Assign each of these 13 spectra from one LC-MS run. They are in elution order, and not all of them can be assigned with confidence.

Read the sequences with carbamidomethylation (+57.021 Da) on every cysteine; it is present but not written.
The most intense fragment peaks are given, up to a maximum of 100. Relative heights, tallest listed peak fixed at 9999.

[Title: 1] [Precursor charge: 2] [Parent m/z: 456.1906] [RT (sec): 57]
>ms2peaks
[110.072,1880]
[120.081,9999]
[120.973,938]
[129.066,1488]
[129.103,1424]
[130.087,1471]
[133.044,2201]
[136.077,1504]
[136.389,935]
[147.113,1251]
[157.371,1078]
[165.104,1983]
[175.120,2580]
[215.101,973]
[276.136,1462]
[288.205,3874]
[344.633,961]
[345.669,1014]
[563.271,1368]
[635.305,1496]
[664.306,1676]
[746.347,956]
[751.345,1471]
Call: CSTCDLR (0.99)
Elemental formula: C33H58N12O14S2
Precursor mass error: +3.2 ppm
Backbone bonds with an ion: 4 of 6
Taxon: Homo sapiens
Precursor neutral mass: 910.367 Da
Residues the ladder does not order: T3-D5
Ions assigned:
m/z 288.205: y2
m/z 175.120: y1
m/z 133.044: a1
m/z 664.306: y5
m/z 751.345: y6

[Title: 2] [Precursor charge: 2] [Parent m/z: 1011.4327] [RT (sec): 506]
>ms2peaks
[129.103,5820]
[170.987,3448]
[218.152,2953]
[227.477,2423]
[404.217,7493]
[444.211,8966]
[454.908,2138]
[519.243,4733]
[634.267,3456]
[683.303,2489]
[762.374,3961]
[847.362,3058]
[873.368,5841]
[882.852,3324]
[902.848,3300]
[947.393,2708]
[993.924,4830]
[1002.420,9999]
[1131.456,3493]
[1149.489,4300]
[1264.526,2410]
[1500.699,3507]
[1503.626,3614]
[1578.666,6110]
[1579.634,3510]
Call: KEADGEQDEEEKDDGEAK (0.99)
Elemental formula: C79H124N22O40
Precursor mass error: +8.1 ppm
Backbone bonds with an ion: 12 of 17
Taxon: Homo sapiens
Precursor neutral mass: 2020.851 Da
Residues the ladder does not order: A3-D4, G5-Q7, G15-E16, A17-K18
Ions assigned:
m/z 1002.420: b9
m/z 444.211: b4
m/z 404.217: y4
m/z 1578.666: y14
m/z 873.368: b8
m/z 129.103: y1-H2O
m/z 519.243: y5
m/z 1149.489: y10
m/z 762.374: y7
m/z 1503.626: b13
m/z 1131.456: b10
m/z 634.267: y6
m/z 882.852: y16^2+
m/z 902.848: b16^2+
m/z 218.152: y2
m/z 947.393: y17^2+
m/z 1264.526: y11

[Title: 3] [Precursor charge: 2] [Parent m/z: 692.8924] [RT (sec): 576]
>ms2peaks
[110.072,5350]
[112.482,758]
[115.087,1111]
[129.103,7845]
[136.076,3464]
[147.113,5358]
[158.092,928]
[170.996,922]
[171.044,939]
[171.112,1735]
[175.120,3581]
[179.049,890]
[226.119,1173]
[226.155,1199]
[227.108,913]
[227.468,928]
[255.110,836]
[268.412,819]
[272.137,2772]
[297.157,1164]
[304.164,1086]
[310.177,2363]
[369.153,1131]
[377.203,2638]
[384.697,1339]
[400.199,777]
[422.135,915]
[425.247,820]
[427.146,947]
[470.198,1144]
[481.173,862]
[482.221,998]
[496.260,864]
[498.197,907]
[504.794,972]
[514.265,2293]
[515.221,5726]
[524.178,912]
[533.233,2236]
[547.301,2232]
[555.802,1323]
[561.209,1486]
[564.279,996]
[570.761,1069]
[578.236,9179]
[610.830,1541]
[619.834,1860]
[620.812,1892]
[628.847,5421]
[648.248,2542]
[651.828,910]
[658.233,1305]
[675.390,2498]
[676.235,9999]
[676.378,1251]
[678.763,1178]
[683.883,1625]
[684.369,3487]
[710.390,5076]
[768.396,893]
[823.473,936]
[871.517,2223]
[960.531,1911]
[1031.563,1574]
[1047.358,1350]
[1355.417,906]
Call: KPQAHLPVHTEK (0.99)
Elemental formula: C62H101N19O17
Precursor mass error: +5.7 ppm
Backbone bonds with an ion: 9 of 11
Taxon: Homo sapiens
Precursor neutral mass: 1383.770 Da
Residues the ladder does not order: P7-V8, T10-E11
Ions assigned:
m/z 129.103: y1-H2O
m/z 628.847: y11^2+
m/z 147.113: y1
m/z 110.072: Imm-H
m/z 710.390: y6
m/z 684.369: p-NH3^2+
m/z 377.203: y3
m/z 675.390: b6
m/z 514.265: y4
m/z 547.301: internal-PQAHL
m/z 871.517: b8
m/z 960.531: y8
m/z 619.834: b11^2+
m/z 683.883: p-H2O^2+
m/z 1031.563: y9
m/z 610.830: b11-H2O^2+
m/z 226.155: b2
m/z 297.157: internal-PQA
m/z 564.279: internal-PVHTE
m/z 504.794: b9^2+
m/z 823.473: y7
m/z 496.260: y4-H2O
m/z 425.247: b4

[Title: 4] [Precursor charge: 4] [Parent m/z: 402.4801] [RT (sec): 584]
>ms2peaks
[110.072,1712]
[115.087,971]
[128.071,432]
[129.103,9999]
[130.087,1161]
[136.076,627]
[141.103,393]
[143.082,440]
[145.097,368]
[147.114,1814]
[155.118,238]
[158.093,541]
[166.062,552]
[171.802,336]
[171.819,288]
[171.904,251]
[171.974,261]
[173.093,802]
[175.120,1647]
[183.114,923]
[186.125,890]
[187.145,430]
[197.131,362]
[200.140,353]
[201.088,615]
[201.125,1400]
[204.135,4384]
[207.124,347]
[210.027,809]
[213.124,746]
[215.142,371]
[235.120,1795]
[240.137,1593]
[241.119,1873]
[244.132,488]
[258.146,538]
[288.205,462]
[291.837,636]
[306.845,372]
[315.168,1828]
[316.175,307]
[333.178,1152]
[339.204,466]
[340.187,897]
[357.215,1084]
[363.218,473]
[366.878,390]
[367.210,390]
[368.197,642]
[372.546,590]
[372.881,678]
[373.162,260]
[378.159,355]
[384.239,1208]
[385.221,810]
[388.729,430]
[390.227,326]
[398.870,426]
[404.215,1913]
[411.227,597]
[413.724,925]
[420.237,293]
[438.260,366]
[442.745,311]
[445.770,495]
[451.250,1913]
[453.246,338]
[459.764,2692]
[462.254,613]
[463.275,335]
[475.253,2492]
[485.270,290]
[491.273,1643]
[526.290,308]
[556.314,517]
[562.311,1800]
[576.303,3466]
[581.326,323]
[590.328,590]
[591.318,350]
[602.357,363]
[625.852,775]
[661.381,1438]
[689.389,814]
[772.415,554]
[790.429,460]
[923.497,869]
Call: KEVAGAKPHITAAEGK (0.99)
Elemental formula: C70H119N21O22
Precursor mass error: +4.6 ppm
Backbone bonds with an ion: 14 of 15
Taxon: Homo sapiens
Precursor neutral mass: 1605.891 Da
Residues the ladder does not order: K1-E2
Ions assigned:
m/z 129.103: y1-H2O
m/z 204.135: y2
m/z 576.303: y6
m/z 459.764: b9^2+
m/z 475.253: y5
m/z 404.215: y4
m/z 451.250: b9-NH3^2+
m/z 241.119: b2-NH3
m/z 315.168: y3-H2O
m/z 147.114: y1
m/z 235.120: internal-PH
m/z 110.072: Imm-H
m/z 240.137: b2-H2O
m/z 130.087: y1-NH3
m/z 333.178: y3
m/z 357.215: b3
m/z 115.087: internal-AA-CO
m/z 413.724: y8^2+
m/z 340.187: b3-NH3
m/z 186.125: y2-H2O
m/z 923.497: y9
m/z 689.389: y7
m/z 173.093: internal-TA
m/z 625.852: y13^2+
m/z 201.088: internal-AE
m/z 462.254: y9^2+
m/z 411.227: b4-NH3
m/z 590.328: y12^2+
m/z 258.146: b2
m/z 556.314: b6
m/z 244.132: internal-TAA
m/z 363.218: internal-KPH
m/z 339.204: b3-H2O
m/z 143.082: internal-AA
m/z 187.145: internal-IT-CO
m/z 306.845: b9^3+
m/z 215.142: internal-IT
m/z 145.097: internal-TA-CO
m/z 602.357: b12^2+
m/z 197.131: internal-IT-H2O
m/z 200.140: internal-AK
m/z 207.124: internal-PH-CO
m/z 453.246: y9-H2O^2+
m/z 581.326: y12-H2O^2+
m/z 526.290: y10^2+
m/z 485.270: b5

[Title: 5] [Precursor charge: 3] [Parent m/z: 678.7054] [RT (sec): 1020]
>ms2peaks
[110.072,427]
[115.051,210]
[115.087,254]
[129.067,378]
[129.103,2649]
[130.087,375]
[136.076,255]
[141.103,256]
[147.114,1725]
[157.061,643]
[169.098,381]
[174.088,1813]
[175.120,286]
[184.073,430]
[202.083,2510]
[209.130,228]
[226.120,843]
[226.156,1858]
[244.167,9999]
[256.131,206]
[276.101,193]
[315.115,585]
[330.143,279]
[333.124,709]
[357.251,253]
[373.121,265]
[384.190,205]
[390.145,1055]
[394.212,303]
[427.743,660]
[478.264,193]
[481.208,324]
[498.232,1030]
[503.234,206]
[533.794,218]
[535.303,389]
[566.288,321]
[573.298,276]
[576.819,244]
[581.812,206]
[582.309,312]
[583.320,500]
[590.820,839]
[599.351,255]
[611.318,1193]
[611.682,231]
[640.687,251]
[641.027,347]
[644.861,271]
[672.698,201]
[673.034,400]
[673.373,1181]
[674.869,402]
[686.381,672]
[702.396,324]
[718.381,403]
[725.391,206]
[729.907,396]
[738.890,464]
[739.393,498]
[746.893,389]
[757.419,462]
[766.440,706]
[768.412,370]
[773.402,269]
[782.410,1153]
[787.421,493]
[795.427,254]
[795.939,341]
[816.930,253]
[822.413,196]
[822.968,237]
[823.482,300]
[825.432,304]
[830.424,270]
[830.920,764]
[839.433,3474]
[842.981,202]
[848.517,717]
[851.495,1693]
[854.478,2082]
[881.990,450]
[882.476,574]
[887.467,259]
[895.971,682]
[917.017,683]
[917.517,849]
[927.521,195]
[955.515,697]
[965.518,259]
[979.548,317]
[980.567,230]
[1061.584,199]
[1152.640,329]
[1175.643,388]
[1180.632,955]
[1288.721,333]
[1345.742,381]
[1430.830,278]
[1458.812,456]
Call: NSMGIKRPAPQPASGANIPK (0.99)
Elemental formula: C87H148N28O26S
Precursor mass error: +5.1 ppm
Backbone bonds with an ion: 17 of 19
Taxon: Homo sapiens
Precursor neutral mass: 2033.094 Da
Residues the ladder does not order: P8-A9, P10-Q11
Ions assigned:
m/z 244.167: y2
m/z 839.433: b17^2+
m/z 129.103: y1-H2O
m/z 202.083: b2
m/z 854.478: y9
m/z 226.156: y2-H2O
m/z 174.088: a2
m/z 147.114: y1
m/z 851.495: y17^2+
m/z 782.410: b16^2+
m/z 390.145: b4
m/z 498.232: internal-PASGAN
m/z 1180.632: b11
m/z 917.517: y18^2+ M+1
m/z 226.120: internal-PQ
m/z 590.820: b11^2+
m/z 830.920: b17-NH3^2+
m/z 333.124: b3
m/z 766.440: y15^2+
m/z 955.515: b9
m/z 917.017: y18^2+
m/z 895.971: b18^2+
m/z 686.381: y7
m/z 427.743: y9^2+
m/z 315.115: b3-H2O
m/z 787.421: b7
m/z 757.419: y8
m/z 184.073: b2-H2O
m/z 718.381: b14^2+
m/z 674.869: b13^2+
m/z 673.034: p-NH3^3+
m/z 746.893: b15^2+
m/z 169.098: internal-PA
m/z 129.067: internal-GA
m/z 130.087: y1-NH3
m/z 641.027: y19^3+ M+1
m/z 1152.640: a11
m/z 702.396: y14^2+
m/z 582.309: b11-NH3^2+
m/z 394.212: b7^2+
m/z 330.143: internal-SGAN
m/z 830.424: b17-H2O^2+
m/z 773.402: b16-H2O^2+
m/z 373.121: b4-NH3
m/z 965.518: y10-NH3
m/z 887.467: b18-NH3^2+
m/z 141.103: internal-PA-CO
m/z 599.351: y6
m/z 357.251: y3
m/z 640.687: y19^3+
m/z 611.682: y18^3+
m/z 256.131: internal-PAS
m/z 503.234: b5
m/z 581.812: b11-H2O^2+
m/z 384.190: internal-QPAS
m/z 842.981: y17-NH3^2+
m/z 672.698: p-H2O^3+
m/z 1061.584: y11-H2O
m/z 927.521: a9
m/z 478.264: b9^2+
m/z 276.101: internal-SMG

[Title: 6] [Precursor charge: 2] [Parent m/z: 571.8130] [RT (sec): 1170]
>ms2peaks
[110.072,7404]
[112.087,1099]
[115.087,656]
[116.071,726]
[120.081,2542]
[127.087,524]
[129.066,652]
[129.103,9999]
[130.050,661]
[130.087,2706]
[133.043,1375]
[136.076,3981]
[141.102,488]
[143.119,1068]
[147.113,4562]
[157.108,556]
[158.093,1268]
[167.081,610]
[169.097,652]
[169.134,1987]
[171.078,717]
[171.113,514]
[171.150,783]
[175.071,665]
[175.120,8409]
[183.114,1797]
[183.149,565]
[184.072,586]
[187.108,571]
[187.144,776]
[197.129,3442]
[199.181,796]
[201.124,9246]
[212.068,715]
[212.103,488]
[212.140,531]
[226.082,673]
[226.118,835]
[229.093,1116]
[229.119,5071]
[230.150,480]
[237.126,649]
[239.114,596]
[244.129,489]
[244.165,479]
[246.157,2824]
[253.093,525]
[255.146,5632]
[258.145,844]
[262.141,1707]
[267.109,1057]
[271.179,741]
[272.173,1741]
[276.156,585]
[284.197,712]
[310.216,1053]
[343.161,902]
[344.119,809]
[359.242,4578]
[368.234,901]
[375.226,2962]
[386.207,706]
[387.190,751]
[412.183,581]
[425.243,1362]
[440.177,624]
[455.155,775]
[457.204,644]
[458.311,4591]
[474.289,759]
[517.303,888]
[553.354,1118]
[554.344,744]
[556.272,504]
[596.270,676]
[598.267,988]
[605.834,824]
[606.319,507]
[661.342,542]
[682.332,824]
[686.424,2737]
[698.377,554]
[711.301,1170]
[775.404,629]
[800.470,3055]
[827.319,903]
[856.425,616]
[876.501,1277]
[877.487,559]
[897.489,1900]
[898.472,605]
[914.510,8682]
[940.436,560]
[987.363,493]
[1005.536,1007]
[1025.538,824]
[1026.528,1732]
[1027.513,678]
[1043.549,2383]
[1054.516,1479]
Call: VENNDLVIAR (0.99)
Elemental formula: C48H83N15O17
Precursor mass error: +2.0 ppm
Backbone bonds with an ion: 8 of 9
Taxon: Homo sapiens
Precursor neutral mass: 1141.611 Da
Residues the ladder does not order: D5-L6
Ions assigned:
m/z 201.124: a2
m/z 914.510: y8
m/z 175.120: y1
m/z 229.119: b2
m/z 458.311: y4
m/z 359.242: y3
m/z 800.470: y7
m/z 246.157: y2
m/z 686.424: y6
m/z 1043.549: y9
m/z 897.489: y8-NH3
m/z 1026.528: y9-NH3
m/z 158.093: y1-NH3
m/z 112.087: Imm-R-NH3
m/z 343.161: b3
m/z 1025.538: y9-H2O
m/z 344.119: internal-NND
m/z 284.197: internal-VIA
m/z 457.204: b4
m/z 440.177: b4-NH3
m/z 157.108: y1-H2O

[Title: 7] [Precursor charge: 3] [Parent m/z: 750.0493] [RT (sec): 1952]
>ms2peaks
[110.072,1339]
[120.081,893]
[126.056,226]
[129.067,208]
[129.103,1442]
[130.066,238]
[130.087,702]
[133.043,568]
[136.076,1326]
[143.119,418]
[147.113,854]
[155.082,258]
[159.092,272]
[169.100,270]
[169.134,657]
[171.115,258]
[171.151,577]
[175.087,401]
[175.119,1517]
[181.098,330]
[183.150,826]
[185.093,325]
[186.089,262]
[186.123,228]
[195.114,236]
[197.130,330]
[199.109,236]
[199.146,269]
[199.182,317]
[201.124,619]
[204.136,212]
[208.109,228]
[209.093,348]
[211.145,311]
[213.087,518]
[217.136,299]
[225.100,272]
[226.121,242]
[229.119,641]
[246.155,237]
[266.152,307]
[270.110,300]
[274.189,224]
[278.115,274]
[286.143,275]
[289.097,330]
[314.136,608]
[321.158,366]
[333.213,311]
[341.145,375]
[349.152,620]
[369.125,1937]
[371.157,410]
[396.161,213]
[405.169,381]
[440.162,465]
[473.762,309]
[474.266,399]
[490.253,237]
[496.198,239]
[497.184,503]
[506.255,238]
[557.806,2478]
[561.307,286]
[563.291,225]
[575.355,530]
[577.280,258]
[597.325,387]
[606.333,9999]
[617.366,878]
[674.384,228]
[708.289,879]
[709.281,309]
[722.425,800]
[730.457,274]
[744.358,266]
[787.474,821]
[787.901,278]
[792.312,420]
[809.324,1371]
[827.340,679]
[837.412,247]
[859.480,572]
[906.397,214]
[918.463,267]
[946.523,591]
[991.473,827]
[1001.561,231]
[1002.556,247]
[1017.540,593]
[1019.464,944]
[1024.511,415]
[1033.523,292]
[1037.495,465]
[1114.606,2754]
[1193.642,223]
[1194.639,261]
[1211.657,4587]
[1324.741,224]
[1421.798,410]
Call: QPCAGPDTPIPPASHFSLSLR (0.99)
Elemental formula: C99H154N28O30S
Precursor mass error: +6.9 ppm
Backbone bonds with an ion: 11 of 20
Taxon: Homo sapiens
Precursor neutral mass: 2247.126 Da
Residues the ladder does not order: Q1-P2, C3-T8, S17-L20
Ions assigned:
m/z 606.333: y11^2+
m/z 1211.657: y11
m/z 1114.606: y10
m/z 557.806: y10^2+
m/z 369.125: b3-NH3
m/z 175.119: y1
m/z 809.324: b8-H2O
m/z 110.072: Imm-H
m/z 1019.464: b10-H2O
m/z 120.081: Imm-F
m/z 708.289: b7-H2O
m/z 183.150: internal-PI-CO
m/z 722.425: y6
m/z 827.340: b8
m/z 201.124: internal-SL
m/z 314.136: internal-PDT
m/z 1017.540: y9
m/z 946.523: y8
m/z 859.480: y7
m/z 133.043: Imm-C(cam)
m/z 575.355: y5
m/z 213.087: internal-PD
m/z 497.184: b5-NH3
m/z 440.162: b4-NH3
m/z 371.157: internal-GPDT
m/z 1421.798: y13
m/z 597.325: y11-H2O^2+
m/z 341.145: internal-AGPD
m/z 209.093: b2-NH3
m/z 289.097: internal-CAG
m/z 181.098: internal-TP-H2O
m/z 185.093: internal-PD-CO
m/z 211.145: internal-PI
m/z 473.762: y8^2+
m/z 266.152: internal-PPA
m/z 270.110: internal-GPD
m/z 225.100: internal-SH
m/z 169.100: internal-PA
m/z 1194.639: y11-NH3
m/z 155.082: internal-GP
m/z 171.115: internal-TP-CO
m/z 226.121: b2
m/z 496.198: b5-H2O
m/z 195.114: internal-PP
m/z 199.109: internal-TP
m/z 208.109: b2-H2O
m/z 1324.741: y12
m/z 1193.642: y11-H2O
m/z 129.067: internal-AG

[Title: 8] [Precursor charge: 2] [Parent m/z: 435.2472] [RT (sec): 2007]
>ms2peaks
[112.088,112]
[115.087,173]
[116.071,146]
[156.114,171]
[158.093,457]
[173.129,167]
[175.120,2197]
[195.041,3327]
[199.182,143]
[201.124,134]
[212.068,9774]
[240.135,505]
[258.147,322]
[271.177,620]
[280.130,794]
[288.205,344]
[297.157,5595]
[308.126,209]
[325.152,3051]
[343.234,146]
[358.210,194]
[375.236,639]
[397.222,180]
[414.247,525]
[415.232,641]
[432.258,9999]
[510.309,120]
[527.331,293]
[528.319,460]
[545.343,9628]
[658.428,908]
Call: [-17.0265]-QGGVVASLR (0.98)
Elemental formula: C37H64N12O12
Precursor mass error: +3.7 ppm
Backbone bonds with an ion: 4 of 8
Taxon: Homo sapiens
Precursor neutral mass: 868.480 Da
Residues the ladder does not order: Q1-V4, V5-A6
Ions assigned:
m/z 545.343: y5
m/z 297.157: a4
m/z 325.152: b4
m/z 175.120: y1
m/z 375.236: y3
m/z 271.177: y2-NH3
m/z 240.135: internal-VAS-H2O
m/z 528.319: y5-NH3
m/z 158.093: y1-NH3
m/z 288.205: y2
m/z 258.147: internal-VAS
m/z 527.331: y5-H2O
m/z 308.126: b4-NH3
m/z 358.210: y3-NH3
m/z 112.088: Imm-R-NH3

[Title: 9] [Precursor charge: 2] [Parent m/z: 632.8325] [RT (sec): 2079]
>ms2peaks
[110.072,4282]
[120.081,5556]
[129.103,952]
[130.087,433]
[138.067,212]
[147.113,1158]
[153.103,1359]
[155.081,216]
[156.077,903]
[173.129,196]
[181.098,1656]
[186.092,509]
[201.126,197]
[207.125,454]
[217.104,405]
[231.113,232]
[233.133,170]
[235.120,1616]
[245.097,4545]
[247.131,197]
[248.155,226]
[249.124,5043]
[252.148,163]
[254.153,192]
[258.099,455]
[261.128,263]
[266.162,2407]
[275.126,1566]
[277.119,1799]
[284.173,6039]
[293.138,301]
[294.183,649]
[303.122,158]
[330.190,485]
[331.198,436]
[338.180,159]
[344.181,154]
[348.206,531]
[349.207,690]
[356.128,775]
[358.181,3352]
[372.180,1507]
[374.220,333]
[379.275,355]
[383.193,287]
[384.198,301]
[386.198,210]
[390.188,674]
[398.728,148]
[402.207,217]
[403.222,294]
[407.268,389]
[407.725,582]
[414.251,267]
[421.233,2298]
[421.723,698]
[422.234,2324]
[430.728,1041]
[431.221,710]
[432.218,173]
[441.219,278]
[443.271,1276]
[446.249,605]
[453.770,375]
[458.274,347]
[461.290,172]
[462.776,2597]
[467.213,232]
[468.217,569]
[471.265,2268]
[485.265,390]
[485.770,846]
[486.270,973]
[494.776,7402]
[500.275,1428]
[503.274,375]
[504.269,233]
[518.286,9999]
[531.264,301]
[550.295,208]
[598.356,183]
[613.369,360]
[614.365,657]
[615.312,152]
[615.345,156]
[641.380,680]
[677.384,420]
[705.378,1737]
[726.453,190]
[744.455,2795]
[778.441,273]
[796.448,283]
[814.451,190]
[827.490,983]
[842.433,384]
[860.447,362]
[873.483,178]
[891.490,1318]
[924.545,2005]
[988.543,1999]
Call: EFPLYPKGGEK (0.80)
Precursor neutral mass: 1263.650 Da
Ions assigned:
m/z 494.776: y9^2+
m/z 120.081: Imm-F
m/z 249.124: a2
m/z 988.543: y9
m/z 277.119: b2
m/z 891.490: y8
m/z 147.113: y1
m/z 486.270: y9-H2O^2+ M+1
m/z 129.103: y1-H2O
m/z 485.770: y9-H2O^2+
m/z 446.249: y8^2+
m/z 130.087: y1-NH3
m/z 873.483: y8-H2O
m/z 615.345: y6

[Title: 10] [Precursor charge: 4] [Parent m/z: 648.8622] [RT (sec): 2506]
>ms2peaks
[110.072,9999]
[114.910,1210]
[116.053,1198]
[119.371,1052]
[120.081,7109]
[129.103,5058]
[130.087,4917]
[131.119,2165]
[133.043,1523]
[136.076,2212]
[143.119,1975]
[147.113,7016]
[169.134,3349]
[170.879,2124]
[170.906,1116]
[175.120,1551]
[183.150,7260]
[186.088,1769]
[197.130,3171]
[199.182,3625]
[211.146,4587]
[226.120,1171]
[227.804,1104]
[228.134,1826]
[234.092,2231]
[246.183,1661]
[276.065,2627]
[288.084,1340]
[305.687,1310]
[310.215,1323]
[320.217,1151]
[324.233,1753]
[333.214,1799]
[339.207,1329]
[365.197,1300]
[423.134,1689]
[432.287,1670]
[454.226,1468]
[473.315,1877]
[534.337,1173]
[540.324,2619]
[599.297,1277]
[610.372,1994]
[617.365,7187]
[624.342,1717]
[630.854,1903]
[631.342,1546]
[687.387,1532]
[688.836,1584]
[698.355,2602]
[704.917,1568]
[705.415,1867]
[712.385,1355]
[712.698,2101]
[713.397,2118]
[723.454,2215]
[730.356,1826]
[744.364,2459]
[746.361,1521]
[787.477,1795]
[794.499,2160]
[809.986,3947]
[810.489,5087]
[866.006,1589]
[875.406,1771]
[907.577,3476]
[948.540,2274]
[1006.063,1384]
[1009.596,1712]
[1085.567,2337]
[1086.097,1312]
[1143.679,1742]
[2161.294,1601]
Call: VPLLCDFEPLHQHVLALHNLVK (0.99)
Elemental formula: C120H190N32O30S
Precursor mass error: +5.8 ppm
Backbone bonds with an ion: 13 of 21
Taxon: Homo sapiens
Precursor neutral mass: 2591.420 Da
Residues the ladder does not order: V1-P2, C5-D6, F7-E8, P9-L10, H11-V14, N19-L20
Ions assigned:
m/z 110.072: Imm-H
m/z 120.081: Imm-F
m/z 147.113: y1
m/z 810.489: y14^2+ M+1
m/z 129.103: y1-H2O
m/z 130.087: y1-NH3
m/z 809.986: y14^2+
m/z 907.577: y8
m/z 169.134: a2
m/z 197.130: b2
m/z 540.324: y14^3+
m/z 698.355: b6
m/z 1085.567: y18^2+
m/z 723.454: y6
m/z 794.499: y7
m/z 610.372: y5
m/z 473.315: y4
m/z 705.415: y12^2+ M+1
m/z 423.134: internal-CDF
m/z 246.183: y2
m/z 866.006: y15-NH3^2+
m/z 704.917: y12^2+
m/z 133.043: Imm-C(cam)
m/z 746.361: internal-PLLCDF
m/z 310.215: b3
m/z 305.687: y5^2+
m/z 365.197: internal-QHV

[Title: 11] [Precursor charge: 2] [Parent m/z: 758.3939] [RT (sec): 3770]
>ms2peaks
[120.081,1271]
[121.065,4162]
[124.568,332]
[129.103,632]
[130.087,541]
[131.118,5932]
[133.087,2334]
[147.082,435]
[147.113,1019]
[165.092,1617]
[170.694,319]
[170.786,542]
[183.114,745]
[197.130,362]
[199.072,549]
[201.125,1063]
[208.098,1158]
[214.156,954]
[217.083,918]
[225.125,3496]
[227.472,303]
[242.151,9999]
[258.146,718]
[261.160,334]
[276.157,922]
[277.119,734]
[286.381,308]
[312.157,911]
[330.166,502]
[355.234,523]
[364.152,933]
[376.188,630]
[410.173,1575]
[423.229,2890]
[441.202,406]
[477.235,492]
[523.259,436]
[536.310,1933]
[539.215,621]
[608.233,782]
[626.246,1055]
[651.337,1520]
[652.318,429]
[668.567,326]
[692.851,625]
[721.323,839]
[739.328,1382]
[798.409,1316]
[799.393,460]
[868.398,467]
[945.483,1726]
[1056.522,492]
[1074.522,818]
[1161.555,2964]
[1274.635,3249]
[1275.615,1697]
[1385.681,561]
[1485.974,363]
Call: LQLSEFFDIFEK (0.99)
Elemental formula: C73H106N14O21
Precursor mass error: +5.0 ppm
Backbone bonds with an ion: 10 of 11
Taxon: Homo sapiens
Precursor neutral mass: 1514.773 Da
Residues the ladder does not order: L1-Q2
Ions assigned:
m/z 242.151: b2
m/z 225.125: b2-NH3
m/z 1274.635: y10
m/z 1161.555: y9
m/z 423.229: y3
m/z 536.310: y4
m/z 945.483: y7
m/z 410.173: internal-FFD
m/z 651.337: y5
m/z 798.409: y6
m/z 120.081: Imm-F
m/z 201.125: internal-LS
m/z 147.113: y1
m/z 214.156: a2
m/z 364.152: internal-SEF
m/z 276.157: y2
m/z 217.083: internal-SE
m/z 312.157: internal-LSE-H2O
m/z 1074.522: y8
m/z 183.114: internal-LS-H2O
m/z 277.119: internal-EF
m/z 258.146: y2-H2O
m/z 129.103: y1-H2O
m/z 376.188: internal-FDI
m/z 692.851: y11-H2O^2+
m/z 539.215: internal-EFFD
m/z 1385.681: y11-NH3
m/z 199.072: internal-SE-H2O
m/z 130.087: y1-NH3
m/z 355.234: b3
m/z 330.166: internal-LSE
m/z 1056.522: y8-H2O
m/z 477.235: internal-LSEF
m/z 523.259: internal-FFDI
m/z 261.160: internal-IF

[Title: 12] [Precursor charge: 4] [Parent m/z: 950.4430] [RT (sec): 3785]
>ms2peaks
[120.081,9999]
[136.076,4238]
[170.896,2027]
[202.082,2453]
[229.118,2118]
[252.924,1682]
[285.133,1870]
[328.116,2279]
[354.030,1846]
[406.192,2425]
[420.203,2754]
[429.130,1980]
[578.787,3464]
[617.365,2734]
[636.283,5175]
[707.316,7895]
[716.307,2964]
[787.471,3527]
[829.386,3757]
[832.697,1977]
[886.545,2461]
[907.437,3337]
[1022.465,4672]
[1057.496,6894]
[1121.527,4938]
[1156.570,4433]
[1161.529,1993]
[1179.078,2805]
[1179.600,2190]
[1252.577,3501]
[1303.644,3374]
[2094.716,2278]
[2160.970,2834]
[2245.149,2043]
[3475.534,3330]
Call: HFTNDTILDVFFYNSPTYCQTIVDTVASEMNR (0.90)
Elemental formula: C168H248N42O55S2
Precursor mass error: +2.3 ppm
Backbone bonds with an ion: 12 of 31
Taxon: Homo sapiens
Precursor neutral mass: 3797.743 Da
Residues the ladder does not order: H1-F2, T3-T6, L8-D9, F12-I22, T25-V26, S28-E29, M30-R32
Ions assigned:
m/z 120.081: Imm-F
m/z 707.316: y6
m/z 1057.496: b9
m/z 636.283: y5
m/z 1121.527: y10
m/z 1022.465: y9
m/z 1156.570: b10
m/z 136.076: Imm-Y
m/z 829.386: b7
m/z 578.787: b10^2+
m/z 1303.644: b11
m/z 907.437: y8
m/z 716.307: b6
m/z 420.203: y3
m/z 202.082: internal-NS
m/z 406.192: b7-H2O^2+
m/z 229.118: internal-LD
m/z 285.133: b2

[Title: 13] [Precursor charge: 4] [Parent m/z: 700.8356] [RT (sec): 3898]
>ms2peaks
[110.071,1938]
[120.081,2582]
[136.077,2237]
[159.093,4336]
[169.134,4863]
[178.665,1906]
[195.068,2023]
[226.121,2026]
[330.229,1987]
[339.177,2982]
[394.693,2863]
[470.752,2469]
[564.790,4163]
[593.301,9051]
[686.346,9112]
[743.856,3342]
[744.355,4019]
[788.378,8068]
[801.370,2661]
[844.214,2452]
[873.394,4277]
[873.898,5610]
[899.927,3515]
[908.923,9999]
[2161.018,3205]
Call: LM[+15.9949]VHYQPVAGSDDWGSTPTEQGRPR (0.90)
Elemental formula: C120H182N36O40S
Precursor mass error: +3.5 ppm
Backbone bonds with an ion: 9 of 24
Taxon: Homo sapiens
Precursor neutral mass: 2799.313 Da
Residues the ladder does not order: L1-Q6, P7-V8, G10-S11, S16-T17, P18-R25
Ions assigned:
m/z 908.923: y17^2+
m/z 686.346: y12^2+
m/z 593.301: y11^2+
m/z 788.378: b6
m/z 873.898: y16^2+ M+1
m/z 159.093: Imm-W
m/z 873.394: y16^2+
m/z 564.790: y10^2+
m/z 744.355: y13^2+ M+1
m/z 743.856: y13^2+
m/z 394.693: b6^2+
m/z 801.370: y14^2+
m/z 470.752: y8^2+
m/z 136.077: Imm-Y
m/z 226.121: internal-QP
m/z 110.071: Imm-H

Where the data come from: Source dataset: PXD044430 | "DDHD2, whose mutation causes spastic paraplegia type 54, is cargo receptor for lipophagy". Source species: Homo sapiens. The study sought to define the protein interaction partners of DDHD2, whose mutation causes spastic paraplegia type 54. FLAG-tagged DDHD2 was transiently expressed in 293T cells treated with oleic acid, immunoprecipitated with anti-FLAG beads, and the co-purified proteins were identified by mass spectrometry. 293T cells transfected with FLAG-DDHD2, treated 24 h with oleic acid, lysed in NP-40; anti-FLAG immunoprecipitation, FLAG peptide elution; LC-MS/MS on Orbitrap Fusion Lumos. Sample details: strain: 293T; material: cell lysate; genotype: FLAG-DDHD2 overexpression; treatment: oleic acid; extract: anti-FLAG immunoprecipitation. Digestion enzyme: trypsin. Tandem mass spectra were obtained on Orbitrap Fusion Lumos by means of HCD fragmentation.